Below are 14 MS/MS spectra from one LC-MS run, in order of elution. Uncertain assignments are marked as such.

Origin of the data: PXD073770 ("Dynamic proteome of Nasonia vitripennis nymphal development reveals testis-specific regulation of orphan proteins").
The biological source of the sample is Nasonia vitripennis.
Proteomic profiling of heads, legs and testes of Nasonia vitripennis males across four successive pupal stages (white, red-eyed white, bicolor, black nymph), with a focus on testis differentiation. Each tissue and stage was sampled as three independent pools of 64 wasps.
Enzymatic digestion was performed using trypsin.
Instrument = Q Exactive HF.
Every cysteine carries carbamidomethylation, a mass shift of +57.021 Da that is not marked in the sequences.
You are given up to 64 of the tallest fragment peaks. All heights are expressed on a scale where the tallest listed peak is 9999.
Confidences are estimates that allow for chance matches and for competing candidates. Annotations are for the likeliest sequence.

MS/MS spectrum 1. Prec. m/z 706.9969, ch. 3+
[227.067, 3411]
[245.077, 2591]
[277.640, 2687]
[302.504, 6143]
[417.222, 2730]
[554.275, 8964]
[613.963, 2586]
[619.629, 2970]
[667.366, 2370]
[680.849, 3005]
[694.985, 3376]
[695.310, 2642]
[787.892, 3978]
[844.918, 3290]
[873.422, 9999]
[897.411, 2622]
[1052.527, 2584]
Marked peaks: 417.222 [y3 +NQR]; 554.275 [y4 +H]; 277.640 [y4^2+]; 667.366 [y5 +L]; 1052.527 [y8 +QQE]; 787.892 [y13^2+]; 844.918 [y14^2+ +N]; 873.422 [y15^2+ +G]; 245.077 [b2 +ED]; 227.067 [b2-H2O]
Proposed peptide: EDQGNSQGHLQQELHNQR at M+1 (prob. 90%)
Modified residues: none | Explained intensity: 65%

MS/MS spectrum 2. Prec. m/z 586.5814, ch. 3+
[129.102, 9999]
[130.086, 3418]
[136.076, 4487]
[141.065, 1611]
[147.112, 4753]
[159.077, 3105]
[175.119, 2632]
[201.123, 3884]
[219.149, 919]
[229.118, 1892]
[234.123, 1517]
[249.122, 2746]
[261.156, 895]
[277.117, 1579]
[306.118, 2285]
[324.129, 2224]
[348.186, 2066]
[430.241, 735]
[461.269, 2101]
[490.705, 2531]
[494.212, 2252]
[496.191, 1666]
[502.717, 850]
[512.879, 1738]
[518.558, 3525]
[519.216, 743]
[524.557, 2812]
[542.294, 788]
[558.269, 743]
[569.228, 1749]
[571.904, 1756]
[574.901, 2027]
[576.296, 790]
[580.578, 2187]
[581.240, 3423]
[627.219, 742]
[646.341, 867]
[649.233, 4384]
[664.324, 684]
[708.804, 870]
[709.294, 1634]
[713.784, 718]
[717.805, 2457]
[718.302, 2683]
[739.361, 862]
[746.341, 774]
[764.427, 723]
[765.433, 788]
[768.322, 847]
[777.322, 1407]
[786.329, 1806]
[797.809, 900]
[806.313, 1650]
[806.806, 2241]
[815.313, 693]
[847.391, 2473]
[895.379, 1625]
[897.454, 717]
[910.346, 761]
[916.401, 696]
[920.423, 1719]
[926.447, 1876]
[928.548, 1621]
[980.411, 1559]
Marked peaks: 147.112 [y1 +K]; 261.156 [y2 +N]; 348.186 [y3 +S]; 461.269 [y4 +I]; 576.296 [y5 +D]; 739.361 [y6 +Y]; 717.805 [y13^2+]; 786.329 [y14^2+ +H]; 524.557 [y14^3+]; 324.129 [b3 +GEH]; 649.233 [b12^2+]; 806.313 [b15^2+ +ISN]; 129.102 [y1-H2O]; 130.086 [y1-NH3]; 708.804 [y13-H2O^2+]; 709.294 [y13-NH3^2+]; 777.322 [y14-H2O^2+]; 306.118 [b3-H2O]; 159.077 [a2]; 580.578 [parent-H2O^3+]; 136.076 [Y immonium]; 718.302 [y13^2+ isotope]
Proposed peptide: GEHTEAEGGIYDISNK with a calcium ion in place of two protons (+37.947 Da); the site is not settled (prob. 90%)

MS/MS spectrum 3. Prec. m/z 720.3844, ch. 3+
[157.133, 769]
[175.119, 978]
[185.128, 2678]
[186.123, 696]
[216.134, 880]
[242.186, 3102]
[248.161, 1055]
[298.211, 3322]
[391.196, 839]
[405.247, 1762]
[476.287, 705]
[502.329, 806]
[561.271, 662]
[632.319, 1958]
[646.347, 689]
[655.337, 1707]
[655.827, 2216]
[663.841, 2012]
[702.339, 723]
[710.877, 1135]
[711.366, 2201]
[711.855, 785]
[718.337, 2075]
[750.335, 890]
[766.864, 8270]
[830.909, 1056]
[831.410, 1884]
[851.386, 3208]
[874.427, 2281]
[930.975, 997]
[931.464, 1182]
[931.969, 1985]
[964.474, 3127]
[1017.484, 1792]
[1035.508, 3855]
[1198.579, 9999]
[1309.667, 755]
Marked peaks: 175.119 [y1 +R]; 632.319 [y5]; 831.410 [y7 +AQ]; 1017.484 [y9 +GE]; 718.337 [y13^2+]; 766.864 [y14^2+ +P]; 830.909 [y15^2+ +K]; 874.427 [y16^2+ +S]; 930.975 [y17^2+ +L]; 185.128 [b2 +IA]; 298.211 [b3 +I]; 157.133 [a2]
Proposed peptide: IAILSKPPPSHGEAQPCVTR at M+1 (prob. 99%)
Modified residues: only the fixed ones | Explained intensity: 37% | From protein: Uncharacterized protein (A0A7M7HBE1)

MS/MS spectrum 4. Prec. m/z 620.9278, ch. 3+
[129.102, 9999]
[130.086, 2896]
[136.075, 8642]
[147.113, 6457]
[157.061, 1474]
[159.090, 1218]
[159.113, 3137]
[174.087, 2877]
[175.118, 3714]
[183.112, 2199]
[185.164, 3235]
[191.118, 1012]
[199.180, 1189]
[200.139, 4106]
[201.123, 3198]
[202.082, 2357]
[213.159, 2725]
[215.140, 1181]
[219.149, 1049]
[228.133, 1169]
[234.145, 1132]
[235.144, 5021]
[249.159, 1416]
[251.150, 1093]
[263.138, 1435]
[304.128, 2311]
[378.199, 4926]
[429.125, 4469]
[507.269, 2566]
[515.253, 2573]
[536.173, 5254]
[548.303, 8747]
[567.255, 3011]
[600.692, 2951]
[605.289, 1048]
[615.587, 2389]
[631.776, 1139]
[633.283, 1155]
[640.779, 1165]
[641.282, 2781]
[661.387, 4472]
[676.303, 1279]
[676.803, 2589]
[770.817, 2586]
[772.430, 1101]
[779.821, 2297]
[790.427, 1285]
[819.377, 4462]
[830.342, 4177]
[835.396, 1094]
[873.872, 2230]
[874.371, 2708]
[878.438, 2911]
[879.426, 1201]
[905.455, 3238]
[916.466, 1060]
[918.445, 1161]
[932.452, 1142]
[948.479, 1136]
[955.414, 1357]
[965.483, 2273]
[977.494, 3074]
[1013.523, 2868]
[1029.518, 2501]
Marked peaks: 147.113 [y1 +K]; 234.145 [y2 +S]; 378.199 [y4 +SG]; 548.303 [y6 +GI]; 661.387 [y7 +I]; 790.427 [y8 +E]; 905.455 [y9 +D]; 779.821 [y14^2+]; 830.342 [y15^2+ +T]; 873.872 [y16^2+ +S]; 202.082 [b2 +NS]; 129.102 [y1-H2O]; 130.086 [y1-NH3]; 772.430 [y8-H2O]; 770.817 [y14-H2O^2+]; 174.087 [a2]; 874.371 [y16^2+ isotope]
Proposed peptide: NSTEEEEVDEIGISGSK with a calcium ion in place of two protons (+37.947 Da); the site is not settled (prob. 90%)
From protein: Uncharacterized protein (A0A7M7H1Q6)

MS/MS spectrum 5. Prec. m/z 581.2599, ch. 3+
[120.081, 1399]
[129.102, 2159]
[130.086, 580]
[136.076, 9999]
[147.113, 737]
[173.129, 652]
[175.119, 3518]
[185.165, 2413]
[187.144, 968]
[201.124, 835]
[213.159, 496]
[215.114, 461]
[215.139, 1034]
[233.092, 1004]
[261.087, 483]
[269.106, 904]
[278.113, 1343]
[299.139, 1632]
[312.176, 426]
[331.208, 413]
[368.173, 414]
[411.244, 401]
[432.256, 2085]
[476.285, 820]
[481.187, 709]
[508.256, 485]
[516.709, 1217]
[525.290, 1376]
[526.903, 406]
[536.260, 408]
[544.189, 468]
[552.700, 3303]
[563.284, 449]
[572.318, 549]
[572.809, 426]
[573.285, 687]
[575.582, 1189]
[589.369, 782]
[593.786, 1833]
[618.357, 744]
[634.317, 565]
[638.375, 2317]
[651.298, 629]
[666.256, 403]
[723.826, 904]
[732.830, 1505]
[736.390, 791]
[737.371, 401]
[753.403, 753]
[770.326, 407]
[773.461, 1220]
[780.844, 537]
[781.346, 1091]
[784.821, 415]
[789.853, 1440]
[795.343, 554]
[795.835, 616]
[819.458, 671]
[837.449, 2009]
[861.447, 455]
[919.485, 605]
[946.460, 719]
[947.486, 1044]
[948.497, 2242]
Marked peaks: 175.119 [y1 +R]; 312.176 [y2 +H]; 411.244 [y3 +V]; 525.290 [y4 +N]; 638.375 [y5 +I]; 753.403 [y6 +D]; 651.298 [y11^2+]; 732.830 [y12^2+ +Y]; 789.853 [y13^2+ +N]; 526.903 [y13^3+]; 278.113 [b2 +YN]; 508.256 [y4-NH3]; 723.826 [y12-H2O^2+]; 780.844 [y13-H2O^2+]; 781.346 [y13-NH3^2+]; 261.087 [b2-NH3]; 575.582 [parent-NH3^3+]; 136.076 [Y immonium]
Proposed peptide: YNYDGQPIDINVHR, carrying a calcium ion in place of two protons (+37.947 Da) at an undetermined site (prob. 90%)

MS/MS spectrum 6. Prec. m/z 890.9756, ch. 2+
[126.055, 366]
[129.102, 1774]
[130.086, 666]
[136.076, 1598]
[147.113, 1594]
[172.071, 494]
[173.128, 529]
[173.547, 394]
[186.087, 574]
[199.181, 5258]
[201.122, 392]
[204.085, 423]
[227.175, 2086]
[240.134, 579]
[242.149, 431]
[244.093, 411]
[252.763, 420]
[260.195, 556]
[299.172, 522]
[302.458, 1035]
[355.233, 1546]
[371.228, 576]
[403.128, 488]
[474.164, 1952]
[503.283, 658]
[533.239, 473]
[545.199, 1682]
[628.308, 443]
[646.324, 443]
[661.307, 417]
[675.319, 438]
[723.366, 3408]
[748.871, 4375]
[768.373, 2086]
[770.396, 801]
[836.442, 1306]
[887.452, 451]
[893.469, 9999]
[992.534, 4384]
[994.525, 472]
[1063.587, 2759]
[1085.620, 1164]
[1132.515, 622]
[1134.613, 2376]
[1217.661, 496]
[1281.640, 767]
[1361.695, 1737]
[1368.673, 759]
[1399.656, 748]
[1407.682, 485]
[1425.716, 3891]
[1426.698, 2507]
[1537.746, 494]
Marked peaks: 147.113 [y1 +K]; 260.195 [y2 +I]; 503.283 [y4 +NE]; 723.366 [y6 +GY]; 836.442 [y7 +L]; 893.469 [y8 +G]; 992.534 [y9 +V]; 1063.587 [y10 +A]; 1134.613 [y11 +A]; 1281.640 [y12 +M[Oxidation]]; 1368.673 [y13 +S]; 1425.716 [y14 +G]; 227.175 [b2 +II]; 355.233 [b3 +Q]; 646.324 [b6 +GSM[Oxidation]]; 887.452 [b9 +AAV]; 129.102 [y1-H2O]; 130.086 [y1-NH3]; 371.228 [y3-H2O]; 1361.695 [y14-CH4SO]; 1407.682 [y14-H2O]; 768.373 [y15-H2O^2+]; 628.308 [b6-H2O]; 770.396 [b8-H2O]; 199.181 [a2]; 186.087 [QG internal]; 242.149 [IQ internal]; 244.093 [NE internal]; 299.172 [IQG internal]; 136.076 [Y immonium]
Proposed peptide: IIQGSM[Oxidation]AAVGLGYNEIK at M+1 (prob. 99%)
Modified residues: oxidation on M6 | Explained intensity: 72% | From protein: Fatty acid synthase (A0A7M7H896)

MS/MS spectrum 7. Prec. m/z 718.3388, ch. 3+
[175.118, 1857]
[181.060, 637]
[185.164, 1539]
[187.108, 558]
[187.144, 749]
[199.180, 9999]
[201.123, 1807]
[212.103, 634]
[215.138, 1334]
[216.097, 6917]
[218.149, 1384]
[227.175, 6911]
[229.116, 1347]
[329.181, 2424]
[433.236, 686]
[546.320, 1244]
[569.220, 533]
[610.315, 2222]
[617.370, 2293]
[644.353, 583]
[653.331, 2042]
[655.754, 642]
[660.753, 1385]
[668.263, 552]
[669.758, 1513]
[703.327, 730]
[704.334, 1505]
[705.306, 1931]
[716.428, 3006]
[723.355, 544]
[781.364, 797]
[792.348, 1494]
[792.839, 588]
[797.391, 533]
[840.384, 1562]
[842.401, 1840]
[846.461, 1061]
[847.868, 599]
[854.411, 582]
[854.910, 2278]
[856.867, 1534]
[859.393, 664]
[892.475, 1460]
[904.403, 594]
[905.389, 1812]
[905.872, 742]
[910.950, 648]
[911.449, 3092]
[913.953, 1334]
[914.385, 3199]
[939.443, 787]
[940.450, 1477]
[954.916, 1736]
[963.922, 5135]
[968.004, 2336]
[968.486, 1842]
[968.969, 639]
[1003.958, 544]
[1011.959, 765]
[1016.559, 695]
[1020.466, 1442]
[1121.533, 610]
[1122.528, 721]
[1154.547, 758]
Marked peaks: 218.149 [y2 +AK]; 433.236 [y4 +SQ]; 546.320 [y5 +L]; 617.370 [y6 +A]; 716.428 [y7 +V]; 1016.559 [y10 +NSV]; 792.348 [y15^2+]; 856.867 [y16^2+ +E]; 914.385 [y17^2+ +D]; 963.922 [y18^2+ +V]; 1020.466 [y19^2+ +L]; 227.175 [b2 +LL]; 201.123 [y2-NH3]; 329.181 [y3-NH3]; 847.868 [y16-H2O^2+]; 905.389 [y17-H2O^2+]; 905.872 [y17-NH3^2+]; 954.916 [y18-H2O^2+]; 1011.959 [y19-NH3^2+]; 199.180 [a2]; 187.108 [SV internal]; 216.097 [SQ internal]
Proposed peptide: LLVDEANNDDNSVVALSQAK plus a calcium ion in place of two protons (+37.947 Da), site not determined (prob. 90%)
From protein: vesicle-fusing ATPase (A0A7M7G6V3)

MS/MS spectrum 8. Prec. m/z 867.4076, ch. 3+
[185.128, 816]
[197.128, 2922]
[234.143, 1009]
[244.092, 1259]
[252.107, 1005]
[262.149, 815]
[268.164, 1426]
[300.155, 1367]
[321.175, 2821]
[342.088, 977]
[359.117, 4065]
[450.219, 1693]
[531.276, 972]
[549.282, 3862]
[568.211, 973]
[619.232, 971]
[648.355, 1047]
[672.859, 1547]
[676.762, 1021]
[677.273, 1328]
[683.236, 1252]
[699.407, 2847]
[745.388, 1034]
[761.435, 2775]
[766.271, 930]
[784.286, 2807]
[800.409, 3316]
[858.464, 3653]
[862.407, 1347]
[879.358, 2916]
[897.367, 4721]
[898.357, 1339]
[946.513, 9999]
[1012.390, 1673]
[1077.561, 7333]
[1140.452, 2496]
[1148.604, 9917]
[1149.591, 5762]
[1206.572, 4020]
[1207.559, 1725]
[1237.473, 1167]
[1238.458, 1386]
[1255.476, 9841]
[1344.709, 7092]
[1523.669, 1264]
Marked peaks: 234.143 [y2 +SK]; 321.175 [y3 +S]; 450.219 [y4 +E]; 549.282 [y5 +V]; 648.355 [y6 +V]; 761.435 [y7 +L]; 946.513 [y9 +GQ]; 1077.561 [y10 +M]; 1148.604 [y11 +A]; 1344.709 [y13 +PV]; 672.859 [y13^2+]; 252.107 [b2 +NH]; 568.211 [b5 +NSD]; 683.236 [b6 +D]; 784.286 [b7 +T]; 897.367 [b8 +I]; 1012.390 [b9 +D]; 1140.452 [b10 +Q]; 1255.476 [b11 +D]; 676.762 [b12^2+ +P]; 531.276 [y5-H2O]; 766.271 [b7-H2O]; 879.358 [b8-H2O]; 1237.473 [b11-H2O]; 1238.458 [b11-NH3]; 619.232 [b11-H2O^2+]; 197.128 [PV internal]; 244.092 [DQ internal]; 268.164 [PVA internal]; 359.117 [DQD internal]
Proposed peptide: NHNSDDTIDQDPVAMGQLVVESSK at M+1 (prob. 99%)
Modified residues: none | Explained intensity: 75% | From protein: P-type domain-containing protein (A0A7M7TAM9)

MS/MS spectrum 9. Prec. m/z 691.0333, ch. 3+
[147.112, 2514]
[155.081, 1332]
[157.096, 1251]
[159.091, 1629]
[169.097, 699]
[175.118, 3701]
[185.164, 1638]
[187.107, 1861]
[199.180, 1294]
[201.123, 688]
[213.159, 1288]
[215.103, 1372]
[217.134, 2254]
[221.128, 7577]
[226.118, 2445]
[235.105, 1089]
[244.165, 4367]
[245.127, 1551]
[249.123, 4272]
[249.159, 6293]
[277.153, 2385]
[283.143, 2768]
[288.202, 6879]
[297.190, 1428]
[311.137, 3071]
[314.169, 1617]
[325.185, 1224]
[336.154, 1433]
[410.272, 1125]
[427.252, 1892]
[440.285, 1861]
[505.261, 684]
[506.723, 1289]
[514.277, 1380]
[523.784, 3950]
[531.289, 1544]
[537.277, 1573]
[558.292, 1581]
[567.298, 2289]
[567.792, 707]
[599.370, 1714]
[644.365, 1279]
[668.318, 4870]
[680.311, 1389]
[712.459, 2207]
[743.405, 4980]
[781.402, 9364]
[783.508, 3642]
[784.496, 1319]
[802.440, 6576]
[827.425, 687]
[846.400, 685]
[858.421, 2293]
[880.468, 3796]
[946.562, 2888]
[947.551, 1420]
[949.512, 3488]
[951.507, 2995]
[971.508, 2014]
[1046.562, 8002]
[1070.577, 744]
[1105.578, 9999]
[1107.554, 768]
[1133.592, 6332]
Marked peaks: 147.112 [y1 +K]; 244.165 [y2 +P]; 599.370 [y5 +LEI]; 712.459 [y6 +I]; 783.508 [y7 +A]; 946.562 [y8 +Y]; 283.143 [b4^2+]; 506.723 [b9^2+]; 680.311 [b12^2+ +LYA]; 827.425 [b8-H3PO4]; 514.277 [b10-H3PO4^2+]
Proposed peptide: RKLS[Phospho]TSGDSLYAILEIPK (prob. 40%) / RKLSTS[Phospho]GDSLYAILEIPK (prob. 20%) / RKLST[Phospho]SGDSLYAILEIPK (prob. 15%) / RKLSTSGDS[Phospho]LYAILEIPK (prob. 10%) / another sequence or form (prob. 15%)

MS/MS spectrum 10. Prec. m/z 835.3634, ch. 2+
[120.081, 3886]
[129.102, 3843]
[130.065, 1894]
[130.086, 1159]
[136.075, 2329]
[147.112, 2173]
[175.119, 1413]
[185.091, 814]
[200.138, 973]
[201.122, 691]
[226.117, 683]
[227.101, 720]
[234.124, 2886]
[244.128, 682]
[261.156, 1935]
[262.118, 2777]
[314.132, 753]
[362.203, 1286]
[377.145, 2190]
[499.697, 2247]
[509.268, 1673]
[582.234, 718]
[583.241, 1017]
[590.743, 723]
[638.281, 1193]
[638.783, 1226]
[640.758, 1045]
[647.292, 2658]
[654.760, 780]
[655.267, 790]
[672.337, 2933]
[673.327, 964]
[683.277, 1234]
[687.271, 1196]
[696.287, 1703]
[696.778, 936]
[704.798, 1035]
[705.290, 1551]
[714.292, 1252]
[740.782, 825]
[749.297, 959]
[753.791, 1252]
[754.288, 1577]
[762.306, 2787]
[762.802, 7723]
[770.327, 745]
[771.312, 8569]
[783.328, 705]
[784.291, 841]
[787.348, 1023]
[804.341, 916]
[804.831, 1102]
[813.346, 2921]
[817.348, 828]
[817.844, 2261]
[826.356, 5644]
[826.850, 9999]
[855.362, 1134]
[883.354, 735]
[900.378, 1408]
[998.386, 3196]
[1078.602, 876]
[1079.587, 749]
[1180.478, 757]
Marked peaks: no ion series assigned
Proposed peptide: not identified

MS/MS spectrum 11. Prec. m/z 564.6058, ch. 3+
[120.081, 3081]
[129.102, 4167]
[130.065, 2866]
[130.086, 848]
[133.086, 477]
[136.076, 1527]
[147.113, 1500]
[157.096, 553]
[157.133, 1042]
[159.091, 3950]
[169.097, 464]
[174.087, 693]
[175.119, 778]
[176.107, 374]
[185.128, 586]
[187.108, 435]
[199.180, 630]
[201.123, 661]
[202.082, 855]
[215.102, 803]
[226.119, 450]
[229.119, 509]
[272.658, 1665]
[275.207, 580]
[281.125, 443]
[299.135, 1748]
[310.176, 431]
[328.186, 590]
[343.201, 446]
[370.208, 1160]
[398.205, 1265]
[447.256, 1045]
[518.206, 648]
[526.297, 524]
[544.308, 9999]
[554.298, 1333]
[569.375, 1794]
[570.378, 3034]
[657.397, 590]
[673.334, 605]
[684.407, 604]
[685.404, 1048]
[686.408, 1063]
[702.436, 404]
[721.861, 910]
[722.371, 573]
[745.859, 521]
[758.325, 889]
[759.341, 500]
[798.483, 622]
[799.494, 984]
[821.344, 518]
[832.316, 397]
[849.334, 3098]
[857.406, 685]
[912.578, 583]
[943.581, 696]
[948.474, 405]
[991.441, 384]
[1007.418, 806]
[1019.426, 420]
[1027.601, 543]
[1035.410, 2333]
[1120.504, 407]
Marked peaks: 147.113 [y1 +K]; 447.256 [y4 +SNV]; 544.308 [y5 +P]; 272.658 [y5^2+]; 657.397 [y6 +I]; 745.859 [y12^2+]; 202.082 [b2 +NS]; 849.334 [b7]; 1035.410 [b8 +W]; 129.102 [y1-H2O]; 130.086 [y1-NH3]; 343.201 [y3-NH3]; 526.297 [y5-H2O]; 832.316 [b7-NH3]; 174.087 [a2]; 821.344 [a7]; 1007.418 [a8]; 281.125 [PSN-H2O internal]; 299.135 [PSN internal]; 398.205 [PSNV internal]; 120.081 [F immonium]; 136.076 [Y immonium]; 159.091 [W immonium]
Proposed peptide: NSSYFVEWIPSNVK with a sodium ion in place of a proton (+21.982 Da) (unlocalised) (prob. 40%) / another sequence or form (prob. 60%)

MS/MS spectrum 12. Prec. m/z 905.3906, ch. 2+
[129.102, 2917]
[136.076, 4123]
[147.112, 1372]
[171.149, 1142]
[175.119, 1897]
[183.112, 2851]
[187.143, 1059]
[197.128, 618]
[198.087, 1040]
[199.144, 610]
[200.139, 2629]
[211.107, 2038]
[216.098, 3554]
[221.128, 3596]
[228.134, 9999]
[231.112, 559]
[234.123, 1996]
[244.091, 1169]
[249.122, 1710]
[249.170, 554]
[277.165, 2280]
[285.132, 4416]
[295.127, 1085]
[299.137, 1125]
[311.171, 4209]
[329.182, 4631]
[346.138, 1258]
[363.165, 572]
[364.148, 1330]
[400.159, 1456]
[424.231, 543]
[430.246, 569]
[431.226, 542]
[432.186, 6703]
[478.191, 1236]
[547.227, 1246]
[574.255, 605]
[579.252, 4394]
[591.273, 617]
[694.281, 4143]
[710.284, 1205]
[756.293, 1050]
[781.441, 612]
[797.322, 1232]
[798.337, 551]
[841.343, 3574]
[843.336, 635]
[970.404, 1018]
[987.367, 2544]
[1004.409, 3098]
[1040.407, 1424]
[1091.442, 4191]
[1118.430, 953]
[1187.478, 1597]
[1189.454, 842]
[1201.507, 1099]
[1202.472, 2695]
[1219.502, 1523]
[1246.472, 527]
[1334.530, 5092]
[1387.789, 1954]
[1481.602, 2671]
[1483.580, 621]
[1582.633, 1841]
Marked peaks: 295.127 [y2 +FE]; 432.186 [y3 +H]; 579.252 [y4 +F]; 694.281 [y5 +D]; 841.343 [y6 +F]; 1004.409 [y7 +Y]; 1091.442 [y8 +S]; 1219.502 [y9 +Q]; 1334.530 [y10 +D]; 1481.602 [y11 +F]; 1582.633 [y12 +T]; 228.134 [b2 +IN]; 329.182 [b3 +T]; 591.273 [b5 +FD]; 1201.507 [y9-H2O]; 1202.472 [y9-NH3]; 211.107 [b2-NH3]; 311.171 [b3-H2O]; 574.255 [b5-NH3]; 200.139 [a2]; 198.087 [NT-H2O internal]; 216.098 [NT internal]; 221.128 [TF-CO internal]; 231.112 [TF-H2O internal]; 244.091 [DQ internal]; 249.122 [TF internal]; 285.132 [FH internal]; 346.138 [TFD-H2O internal]; 363.165 [NTF internal]; 364.148 [TFD internal]; 400.159 [DFH internal]; 478.191 [NTFD internal]; 547.227 [FDFH internal]; 136.076 [Y immonium]
Proposed peptide: INTFDQSYFDFHFE (prob. 99%)
Modified residues: none | Explained intensity: 72% | From protein: Eukaryotic translation initiation factor 3 subunit I (A0A7M7T8S0)

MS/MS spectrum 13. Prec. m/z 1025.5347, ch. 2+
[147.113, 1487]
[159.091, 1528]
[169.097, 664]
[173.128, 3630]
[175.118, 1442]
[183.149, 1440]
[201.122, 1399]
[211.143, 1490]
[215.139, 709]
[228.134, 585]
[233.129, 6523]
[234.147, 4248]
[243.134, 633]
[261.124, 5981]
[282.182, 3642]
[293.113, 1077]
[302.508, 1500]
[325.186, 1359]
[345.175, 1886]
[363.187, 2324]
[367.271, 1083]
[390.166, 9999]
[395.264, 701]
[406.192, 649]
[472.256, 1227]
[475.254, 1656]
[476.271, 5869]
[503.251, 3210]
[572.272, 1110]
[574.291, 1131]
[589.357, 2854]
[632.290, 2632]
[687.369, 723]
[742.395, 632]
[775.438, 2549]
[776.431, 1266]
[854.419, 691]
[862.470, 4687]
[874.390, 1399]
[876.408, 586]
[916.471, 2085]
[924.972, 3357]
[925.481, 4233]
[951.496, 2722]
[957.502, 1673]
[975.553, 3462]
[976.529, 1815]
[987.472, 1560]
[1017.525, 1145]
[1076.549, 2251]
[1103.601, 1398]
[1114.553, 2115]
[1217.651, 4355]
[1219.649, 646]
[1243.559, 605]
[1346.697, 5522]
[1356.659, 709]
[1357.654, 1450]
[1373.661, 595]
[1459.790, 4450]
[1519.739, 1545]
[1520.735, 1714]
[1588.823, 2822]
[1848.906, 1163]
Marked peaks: 147.113 [y1 +K]; 234.147 [y2 +S]; 363.187 [y3 +E]; 476.271 [y4 +L]; 589.357 [y5 +I]; 775.438 [y6 +W]; 862.470 [y7 +S]; 975.553 [y8 +L]; 1103.601 [y9 +Q]; 1217.651 [y10 +N]; 1346.697 [y11 +E]; 1459.790 [y12 +I]; 1588.823 [y13 +E]; 924.972 [y15^2+ +PY]; 201.122 [b2 +SI]; 345.175 [y3-H2O]; 916.471 [y15-NH3^2+]; 572.272 [b5-H2O]; 173.128 [a2]; 183.149 [IP-CO internal]; 211.143 [IP internal]; 215.139 [EI-CO internal]; 233.129 [PY-CO internal]; 243.134 [EI internal]; 261.124 [PY internal]; 293.113 [YE internal]; 390.166 [PYE internal]; 503.251 [IPYE internal]; 632.290 [PYEIE internal]; 159.091 [W immonium]; 925.481 [y15^2+ isotope]
Proposed peptide: SIPYEIENQLSWILESK at M+1 (prob. 99%)
Modified residues: none | Explained intensity: 70%

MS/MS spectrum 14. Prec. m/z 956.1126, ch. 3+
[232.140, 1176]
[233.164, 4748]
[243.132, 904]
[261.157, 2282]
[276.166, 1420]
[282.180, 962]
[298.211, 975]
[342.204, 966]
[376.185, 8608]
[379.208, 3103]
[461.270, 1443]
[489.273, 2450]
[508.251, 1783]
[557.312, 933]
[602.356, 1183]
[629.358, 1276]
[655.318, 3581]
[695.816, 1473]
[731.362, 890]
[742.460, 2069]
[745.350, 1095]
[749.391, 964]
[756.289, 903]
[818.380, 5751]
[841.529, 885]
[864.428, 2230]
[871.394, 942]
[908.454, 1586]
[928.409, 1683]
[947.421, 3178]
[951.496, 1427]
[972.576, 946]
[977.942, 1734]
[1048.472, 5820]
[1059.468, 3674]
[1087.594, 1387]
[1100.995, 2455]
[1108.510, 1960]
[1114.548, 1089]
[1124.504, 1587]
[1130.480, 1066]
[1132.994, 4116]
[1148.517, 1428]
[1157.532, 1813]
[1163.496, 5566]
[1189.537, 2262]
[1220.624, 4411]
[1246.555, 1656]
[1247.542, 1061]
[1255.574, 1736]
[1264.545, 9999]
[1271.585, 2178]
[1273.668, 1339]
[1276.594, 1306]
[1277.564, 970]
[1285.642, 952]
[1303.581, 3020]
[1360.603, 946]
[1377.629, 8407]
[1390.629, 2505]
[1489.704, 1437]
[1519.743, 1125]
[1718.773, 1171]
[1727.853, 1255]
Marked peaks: 232.140 [y2 +GR]; 379.208 [y3 +F]; 508.251 [y4 +E]; 655.318 [y5 +F]; 818.380 [y6 +Y]; 947.421 [y7 +E]; 1048.472 [y8 +T]; 1163.496 [y9 +D]; 1264.545 [y10 +T]; 1377.629 [y11 +L]; 928.409 [y15^2+]; 977.942 [y16^2+ +V]; 1059.468 [y17^2+ +Y]; 1132.994 [y18^2+ +M[Oxidation]]; 1189.537 [y19^2+ +L]; 1303.581 [y21^2+ +DL]; 261.157 [b2 +IF]; 376.185 [b3 +D]; 489.273 [b4 +L]; 602.356 [b5 +L]; 749.391 [b6 +M[Oxidation]]; 1148.517 [b9 +YVD[Cation:Na]]; 1276.594 [b10 +Q]; 1390.629 [b11 +N]; 1489.704 [b12 +V]; 1360.603 [y11-NH3]; 1100.995 [y18-CH4SO^2+]; 1157.532 [y19-CH4SO^2+]; 1271.585 [y21-CH4SO^2+]; 233.164 [a2]; 342.204 [DLL internal]
Proposed peptide: IFDLLM[Oxidation]YVDQNVLTDTEYFEFGR with a sodium ion in place of a proton (+21.982 Da); the site is not settled (prob. 90%)